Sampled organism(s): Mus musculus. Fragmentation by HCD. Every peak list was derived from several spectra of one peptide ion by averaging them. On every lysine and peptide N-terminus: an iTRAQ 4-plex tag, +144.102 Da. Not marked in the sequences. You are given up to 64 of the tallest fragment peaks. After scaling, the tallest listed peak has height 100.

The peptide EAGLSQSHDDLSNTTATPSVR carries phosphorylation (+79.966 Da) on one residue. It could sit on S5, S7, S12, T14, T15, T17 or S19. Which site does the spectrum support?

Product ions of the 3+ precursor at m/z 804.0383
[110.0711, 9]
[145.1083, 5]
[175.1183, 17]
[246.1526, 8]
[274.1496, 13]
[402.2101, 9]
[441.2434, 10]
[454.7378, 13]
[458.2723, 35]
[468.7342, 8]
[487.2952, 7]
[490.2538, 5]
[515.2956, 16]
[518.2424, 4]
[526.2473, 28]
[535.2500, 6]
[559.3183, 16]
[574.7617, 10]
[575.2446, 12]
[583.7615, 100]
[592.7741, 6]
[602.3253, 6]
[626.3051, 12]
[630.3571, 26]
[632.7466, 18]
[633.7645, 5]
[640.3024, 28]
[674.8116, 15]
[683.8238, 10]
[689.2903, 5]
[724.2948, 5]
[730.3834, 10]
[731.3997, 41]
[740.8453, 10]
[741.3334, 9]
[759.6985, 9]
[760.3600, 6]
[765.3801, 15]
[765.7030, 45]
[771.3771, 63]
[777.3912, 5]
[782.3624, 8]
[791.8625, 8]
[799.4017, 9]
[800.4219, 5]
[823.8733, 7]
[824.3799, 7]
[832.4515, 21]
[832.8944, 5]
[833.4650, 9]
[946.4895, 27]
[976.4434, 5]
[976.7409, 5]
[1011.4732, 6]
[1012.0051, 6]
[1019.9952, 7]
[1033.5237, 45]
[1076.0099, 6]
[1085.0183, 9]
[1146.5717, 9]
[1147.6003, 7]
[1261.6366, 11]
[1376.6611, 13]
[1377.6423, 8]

EAGLSQS[Phospho]HDDLSNTTATPSVR, with S7 as the site. The signal assigned to b5 at 602.3253 and b6 at 730.3834 is compatible with S7 and not with S5. The modification must be on S7, not on S12, to fit b10++ at 632.7466, y10 at 1033.5237 and y13 at 1376.6611. A fit to y8 at 832.4515, y9 at 946.4895 and y10 at 1033.5237 is obtained with S7 and not with T14.

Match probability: 98%
Peak identities: 175.1183 [y1]; 458.2723 [y4]; 559.3183 [y5]; 630.3571 [y6]; 731.3997 [y7]; 832.4515 [y8]; 946.4895 [y9]; 1033.5237 [y10]; 1261.6366 [y12]; 1376.6611 [y13]; 274.1496 [b1]; 402.2101 [b3]; 515.2956 [b4]; 602.3253 [b5]; 730.3834 [b6]; 575.2446 [b9++]; 632.7466 [b10++]; 689.2903 [b11++]; 441.2434 [y4-NH3]; 791.8625 [y15-H3PO4++]; 799.4017 [b7-H3PO4]; 468.7342 [b8-H3PO4++]; 526.2473 [b9-H3PO4++]; 583.7615 [b10-H3PO4++]; 640.3024 [b11-H3PO4++]; 683.8238 [b12-H3PO4++]; 724.2948 [b12-NH3++]; 740.8453 [b13-H3PO4++]; 976.4434 [b18-H3PO4++]; 246.1526 [a1]; 487.2952 [a4]; 771.3771 [precursor-H3PO4+++]; 110.0711 [Imm-H]; 145.1083 [cleaved tag]; 833.4650 [y8 13C]; 1377.6423 [y13 13C]